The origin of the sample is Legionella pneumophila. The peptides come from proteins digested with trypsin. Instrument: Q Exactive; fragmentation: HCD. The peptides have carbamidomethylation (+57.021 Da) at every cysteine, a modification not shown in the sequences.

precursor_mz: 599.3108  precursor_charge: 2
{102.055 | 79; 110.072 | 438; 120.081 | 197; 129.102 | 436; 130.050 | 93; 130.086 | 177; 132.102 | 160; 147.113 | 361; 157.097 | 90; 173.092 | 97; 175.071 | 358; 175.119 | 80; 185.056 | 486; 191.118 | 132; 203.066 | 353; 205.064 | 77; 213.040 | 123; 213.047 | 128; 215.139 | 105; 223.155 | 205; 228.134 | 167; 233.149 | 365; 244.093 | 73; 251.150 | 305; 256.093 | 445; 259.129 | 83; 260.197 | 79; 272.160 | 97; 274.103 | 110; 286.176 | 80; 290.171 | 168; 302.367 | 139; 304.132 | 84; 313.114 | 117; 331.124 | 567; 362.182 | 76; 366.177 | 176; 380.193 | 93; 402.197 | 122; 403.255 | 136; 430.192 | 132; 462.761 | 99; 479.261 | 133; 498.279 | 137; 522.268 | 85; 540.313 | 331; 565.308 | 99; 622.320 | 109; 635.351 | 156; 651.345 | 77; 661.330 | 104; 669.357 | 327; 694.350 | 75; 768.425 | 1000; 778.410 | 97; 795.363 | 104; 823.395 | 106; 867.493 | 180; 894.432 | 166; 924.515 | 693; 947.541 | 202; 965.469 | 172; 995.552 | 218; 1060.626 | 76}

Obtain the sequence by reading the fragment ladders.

The precursor's neutral mass is 1196.607 Da, given m/z 599.3108 and charge 2+.

y-ion ladder, read starting at the C-terminus, from H2O plus a proton (19.018):
y1 147.113: +128.095 = K
y2 290.171: +143.058 = E(+14.02)
y3 403.255: +113.084 = L/I
y4 540.313: +137.058 = H
y5 669.357: +129.044 = E
y6 768.425: +99.068 = V
y7 867.493: +99.068 = V
y8 924.515: +57.022 = G
y9 995.552: +71.037 = A
Last y -> MH+ (whole peptide): 202.06 = a gap (could be A + M, or D + S, in either order)

b series, N-terminal end first, starting from the mass of a proton (1.007):
b2 203.066: +202.059 = a gap (could be A + M, or D + S, in either order)
b3 274.103: +71.037 = A
b4 331.124: +57.021 = G
b5 430.192: +99.068 = V
b 795.363: +365.171 = a gap (residues unknown)
Interval from the last b ion to the full peptide (MH+ less H2O): 384.24 = a gap (residues unknown)

These singly charged ions give only part of the sequence: (202.059 Da)AGVVEHLE(+14.02)K. L = Leu or Ile.

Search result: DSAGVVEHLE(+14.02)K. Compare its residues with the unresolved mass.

DS weighs 202.059, for the gap of 202.059.
The peptide's calculated mass is 1196.604 Da.

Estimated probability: 90%
Fragment assignments:
y1	147.113
y2	290.171
y3	403.255
y4	540.313
y5	669.357
y6	768.425
y7	867.493
y8	924.515
y8++	462.761
y9	995.552
y9++	498.279
b2	203.066
b3	274.103
b4	331.124
b5	430.192
b8	795.363
y1-H2O	129.102
y1-NH3	130.086
y2-H2O	272.160
y5-H2O	651.345
b2-H2O	185.056
b3-H2O	256.093
b4-H2O	313.114
a2	175.071
a5	402.197
int. GV	157.097
int. HL-CO	223.155
int. AGV	228.134
int. HL	251.150
int. EHL-H2O	362.182
int. VEH	366.177
int. EHL	380.193
int. VEHL	479.261
imm(E)	102.055
imm(H)	110.072